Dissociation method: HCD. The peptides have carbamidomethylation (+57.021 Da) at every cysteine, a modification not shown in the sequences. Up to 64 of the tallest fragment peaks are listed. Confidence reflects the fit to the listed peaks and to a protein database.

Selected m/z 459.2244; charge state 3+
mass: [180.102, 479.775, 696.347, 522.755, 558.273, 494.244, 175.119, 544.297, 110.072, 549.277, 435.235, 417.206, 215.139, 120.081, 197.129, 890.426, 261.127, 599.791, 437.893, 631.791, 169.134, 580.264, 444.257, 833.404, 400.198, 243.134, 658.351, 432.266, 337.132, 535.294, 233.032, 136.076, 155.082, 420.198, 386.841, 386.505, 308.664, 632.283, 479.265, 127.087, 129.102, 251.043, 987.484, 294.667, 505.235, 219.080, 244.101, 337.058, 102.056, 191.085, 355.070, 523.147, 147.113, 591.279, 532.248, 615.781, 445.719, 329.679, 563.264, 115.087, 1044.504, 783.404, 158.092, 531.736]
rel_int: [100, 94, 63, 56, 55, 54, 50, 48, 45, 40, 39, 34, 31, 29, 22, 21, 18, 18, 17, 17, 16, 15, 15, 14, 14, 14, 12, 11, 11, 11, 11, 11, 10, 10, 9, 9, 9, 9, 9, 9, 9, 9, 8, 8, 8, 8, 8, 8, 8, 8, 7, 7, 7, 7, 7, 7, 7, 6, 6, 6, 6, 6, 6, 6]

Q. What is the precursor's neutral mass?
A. Neutral mass: 1374.651 Da; formula: (m/z − 1.00728) × 3.

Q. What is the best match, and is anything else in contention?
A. LM[Oxidation]AGPGHFNPYR (0.99)

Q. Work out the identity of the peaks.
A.
175.119 y1
435.235 y3
549.277 y4
696.347 y5
833.404 y6
417.206 y6²⁺
890.426 y7
445.719 y7²⁺
987.484 y8
494.244 y8²⁺
1044.504 y9
522.755 y9²⁺
558.273 y10²⁺
631.791 y11²⁺
261.127 b2
158.092 y1-NH3
532.248 y4-NH3
599.791 y11-CH4SO²⁺
197.129 b2-CH4SO
479.265 b6-CH4SO
437.893 prec-CH4SO³⁺
127.087 int. GP-CO
155.082 int. GP
191.085 int. M[Oxidation]A-CO
219.080 int. M[Oxidation]A
110.072 Imm-H
120.081 Imm-F
136.076 Imm-Y